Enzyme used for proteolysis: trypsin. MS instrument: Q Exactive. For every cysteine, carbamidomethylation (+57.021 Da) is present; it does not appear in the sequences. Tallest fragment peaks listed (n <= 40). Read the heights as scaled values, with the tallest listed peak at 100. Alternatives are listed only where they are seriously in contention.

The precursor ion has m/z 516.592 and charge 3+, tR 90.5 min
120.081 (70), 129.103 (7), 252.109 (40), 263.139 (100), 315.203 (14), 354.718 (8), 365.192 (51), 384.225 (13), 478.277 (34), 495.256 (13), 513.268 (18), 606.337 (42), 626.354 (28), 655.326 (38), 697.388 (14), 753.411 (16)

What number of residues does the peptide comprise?
Number of residues: 13.

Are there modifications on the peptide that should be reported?
Yes. Modification list: phosphorylation on S10.

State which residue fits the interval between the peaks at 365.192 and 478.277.
Difference 113.085, in line with leucine or isoleucine (L/I) (residue mass 113.084).

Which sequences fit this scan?
NHLLQFALES[Phospho]PAK (99%)

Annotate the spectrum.
315.203 [y(3) +PAK], 252.109 [b(2) +NH], 365.192 [b(3) +L], 478.277 [b(4) +L], 606.337 [b(5) +Q], 753.411 [b(6) +F], 129.103 [y(1)-H2O], 384.225 [y(4)-H3PO4], 513.268 [y(5)-H3PO4], 626.354 [y(6)-H3PO4], 697.388 [y(7)-H3PO4], 120.081 [Imm-F]